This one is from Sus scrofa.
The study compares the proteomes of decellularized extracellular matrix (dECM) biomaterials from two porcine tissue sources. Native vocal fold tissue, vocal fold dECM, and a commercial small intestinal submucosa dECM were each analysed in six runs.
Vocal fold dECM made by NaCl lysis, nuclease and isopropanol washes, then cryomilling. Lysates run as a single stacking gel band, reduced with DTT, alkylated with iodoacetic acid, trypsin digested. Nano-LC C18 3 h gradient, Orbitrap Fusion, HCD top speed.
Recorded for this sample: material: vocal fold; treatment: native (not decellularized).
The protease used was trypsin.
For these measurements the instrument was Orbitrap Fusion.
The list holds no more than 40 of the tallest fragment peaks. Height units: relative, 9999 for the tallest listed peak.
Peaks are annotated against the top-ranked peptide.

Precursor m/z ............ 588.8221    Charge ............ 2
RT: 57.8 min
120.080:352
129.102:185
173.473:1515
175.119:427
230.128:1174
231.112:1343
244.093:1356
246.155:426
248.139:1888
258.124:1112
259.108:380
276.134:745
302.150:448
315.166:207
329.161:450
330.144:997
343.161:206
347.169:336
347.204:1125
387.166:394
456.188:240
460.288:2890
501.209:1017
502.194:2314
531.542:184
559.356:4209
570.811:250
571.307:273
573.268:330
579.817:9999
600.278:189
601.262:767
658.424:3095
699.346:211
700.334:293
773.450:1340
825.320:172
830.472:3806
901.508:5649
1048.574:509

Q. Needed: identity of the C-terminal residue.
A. The residue is arginine (R).

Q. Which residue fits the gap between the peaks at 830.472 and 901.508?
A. Here the gap is 71.036, a match for alanine (A) with its residue mass of 71.037.

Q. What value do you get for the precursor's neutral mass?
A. 1175.630 Da, where the mass equals 2 times (m/z − 1.00728).

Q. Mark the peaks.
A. y1 (175.119), y2 (246.155), y3 (347.204), y4 (460.288), y5 (559.356), y6 (658.424), y7 (773.450), y8 (830.472), y9 (901.508), y10 (1048.574), b2 (276.134), b3 (347.169), b2-H2O (258.124), b2-NH3 (259.108), b3-H2O (329.161), b3-NH3 (330.144), b4-NH3 (387.166), b5-H2O (501.209), b5-NH3 (502.194), b6-H2O (600.278), b6-NH3 (601.262), b7-H2O (699.346), b7-NH3 (700.334), a2 (248.139), prec-H2O^2+ (579.817), internal-AGD (244.093), internal-AGDV (343.161), immonium F (120.080)

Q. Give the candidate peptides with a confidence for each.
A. QFAGDVVLTAR - very high, 99%

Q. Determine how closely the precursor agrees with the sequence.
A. m/z calculated: 588.8222. Resulting error: -0.2 ppm.